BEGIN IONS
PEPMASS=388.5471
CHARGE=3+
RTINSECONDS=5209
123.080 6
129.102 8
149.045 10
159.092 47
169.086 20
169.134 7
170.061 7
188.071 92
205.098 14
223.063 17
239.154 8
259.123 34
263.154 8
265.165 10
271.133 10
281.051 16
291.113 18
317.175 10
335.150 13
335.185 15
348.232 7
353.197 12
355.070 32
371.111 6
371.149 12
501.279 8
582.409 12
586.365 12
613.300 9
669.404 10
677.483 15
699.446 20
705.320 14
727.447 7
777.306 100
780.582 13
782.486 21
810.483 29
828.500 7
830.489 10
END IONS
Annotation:
| m/z | ion |
|---|---|
| 159.092 | imm. W |
| 205.098 | y1 |
| 501.279 | b4 |
| 699.446 | a6 |
| 727.447 | b6 |
Proposed sequence: DTRKLLMTW - 90%
Precursor mass error: +2.2 ppm | Bond coverage: 3 of 8 | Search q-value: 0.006 | Species: Homo sapiens | Residues whose order the peaks leave open: D1-K4, M7-T8

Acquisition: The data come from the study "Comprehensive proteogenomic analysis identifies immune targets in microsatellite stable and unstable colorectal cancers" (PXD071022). This sample is of Homo sapiens origin. Sample details: material: primary tumor tissue (large intestine); clinical group: colorectal adenocarcinoma; extract: HLA class I peptides (W6/32 immunoprecipitation). No protease step here; the peptides were measured undigested. What were the spectra measured on? Orbitrap Ascend.